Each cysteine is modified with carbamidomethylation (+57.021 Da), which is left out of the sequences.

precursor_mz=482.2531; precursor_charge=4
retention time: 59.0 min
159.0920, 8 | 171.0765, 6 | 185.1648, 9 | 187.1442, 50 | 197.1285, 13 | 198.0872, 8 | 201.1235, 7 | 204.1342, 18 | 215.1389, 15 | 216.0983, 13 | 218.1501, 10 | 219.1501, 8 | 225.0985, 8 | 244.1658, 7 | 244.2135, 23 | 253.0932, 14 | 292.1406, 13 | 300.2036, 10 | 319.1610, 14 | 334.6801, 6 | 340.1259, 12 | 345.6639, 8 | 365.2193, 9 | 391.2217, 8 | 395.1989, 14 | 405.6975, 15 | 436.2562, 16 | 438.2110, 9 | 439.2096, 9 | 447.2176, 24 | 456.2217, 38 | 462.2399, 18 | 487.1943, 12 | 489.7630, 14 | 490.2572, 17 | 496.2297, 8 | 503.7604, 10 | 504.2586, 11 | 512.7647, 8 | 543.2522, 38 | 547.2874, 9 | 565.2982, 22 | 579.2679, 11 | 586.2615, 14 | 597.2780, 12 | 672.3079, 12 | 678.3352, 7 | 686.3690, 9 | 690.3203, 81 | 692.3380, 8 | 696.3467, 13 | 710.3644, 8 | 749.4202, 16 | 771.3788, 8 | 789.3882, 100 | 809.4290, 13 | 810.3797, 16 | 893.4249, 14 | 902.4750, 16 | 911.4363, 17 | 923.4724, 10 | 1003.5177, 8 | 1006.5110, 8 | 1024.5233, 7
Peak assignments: 204.1342 = y(2) +GK | 319.1610 = y(3) +D | 456.2217 = y(4) +H | 543.2522 = y(5) +S | 690.3203 = y(6) +F | 345.6639 = y(6)++ | 789.3882 = y(7) +V | 395.1989 = y(7)++ | 902.4750 = y(8) +I | 1003.5177 = y(9) +T | 710.3644 = b(7) | 809.4290 = b(8) +V | 923.4724 = b(9) +N | 462.2399 = b(9)++ | 1024.5233 = b(10) +T | 512.7647 = b(10)++ | 438.2110 = y(4)-H2O | 672.3079 = y(6)-H2O | 771.3788 = y(7)-H2O | 1006.5110 = b(10)-H2O | 503.7604 = b(10)-H2O++ | 187.1442 = int TI-CO | 197.1285 = int TI-H2O | 198.0872 = int NT-H2O | 201.1235 = int TV | 215.1389 = int TI | 216.0983 = int NT | 225.0985 = int SH | 253.0932 = int HD | 292.1406 = int PGH | 340.1259 = int SHD | 439.2096 = int PGHF | 487.1943 = int FSHD | 496.2297 = int PGHFG | 597.2780 = int PGHFGT | 504.2586 = b(10)-H2O++ isotope
Potential peptides:
1. LPGHFGTVNTIVFSHDGK | 99%
Modified residues: none
Calculated mass: 1924.9795 Da
Intensity explained: 65%
Backbone bonds with an ion: 10 of 17
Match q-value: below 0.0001
Taxon: Entamoeba histolytica
Precursor neutral mass: 1924.983 Da
Residues the ladder does not order: L1-T7, G17-K18

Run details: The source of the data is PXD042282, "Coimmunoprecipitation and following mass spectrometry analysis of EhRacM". The sample under study is from Entamoeba histolytica HM-1:IMSS. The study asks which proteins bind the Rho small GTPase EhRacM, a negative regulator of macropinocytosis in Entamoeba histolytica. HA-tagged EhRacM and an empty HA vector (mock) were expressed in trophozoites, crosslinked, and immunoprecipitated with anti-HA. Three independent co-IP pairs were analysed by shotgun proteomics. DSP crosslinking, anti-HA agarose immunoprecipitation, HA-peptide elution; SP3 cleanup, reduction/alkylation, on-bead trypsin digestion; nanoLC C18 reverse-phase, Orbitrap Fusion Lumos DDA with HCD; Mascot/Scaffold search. Conditions of this sample: strain: HM-1:IMSS; material: trophozoites; genotype: HA-EhRacM overexpression; treatment: DSP crosslinking; medium: BIS medium; extract: anti-HA co-immunoprecipitation eluate. The digestion used trypsin. Run on Orbitrap Fusion Lumos.